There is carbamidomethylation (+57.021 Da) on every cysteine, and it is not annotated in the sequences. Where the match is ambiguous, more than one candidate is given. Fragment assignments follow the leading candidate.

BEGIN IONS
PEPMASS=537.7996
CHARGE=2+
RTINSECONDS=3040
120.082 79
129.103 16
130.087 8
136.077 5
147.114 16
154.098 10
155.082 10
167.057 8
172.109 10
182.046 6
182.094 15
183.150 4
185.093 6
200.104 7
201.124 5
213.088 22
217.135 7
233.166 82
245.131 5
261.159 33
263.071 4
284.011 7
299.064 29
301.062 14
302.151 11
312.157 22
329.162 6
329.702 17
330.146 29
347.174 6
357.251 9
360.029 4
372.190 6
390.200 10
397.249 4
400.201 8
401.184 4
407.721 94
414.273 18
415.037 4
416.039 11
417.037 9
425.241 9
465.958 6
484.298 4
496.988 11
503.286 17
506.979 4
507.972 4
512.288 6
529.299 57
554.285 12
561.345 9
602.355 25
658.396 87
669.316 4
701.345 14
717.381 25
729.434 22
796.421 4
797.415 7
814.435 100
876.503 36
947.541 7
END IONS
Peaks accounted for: 147.114 y1, 390.200 y3, 503.286 y4, 602.355 y5, 717.381 y6, 407.721 y7++, 261.159 b2, 814.435 b7, 129.103 y1-H2O, 130.087 y1-NH3, 372.190 y3-H2O, 797.415 y7-NH3, 796.421 b7-H2O, 233.166 a2, 185.093 internal PD-CO, 213.088 internal PD, 217.135 internal FP-CO, 245.131 internal FP, 312.157 internal PDV, 425.241 internal PDVL, 554.285 internal PDVLE, 120.082 F immonium
Sequence: LFPDVLENK, probability 99%
Precursor error: +8.3 ppm | Backbone bonds with an ion: 7 of 8 | From protein: Interleukin-18 receptor accessory protein (IL18RAP, O95256) | Location: 437-445 | Order not shown by the fragments: L1-F2

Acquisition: Sample: Homo sapiens. Fragmentation method: HCD.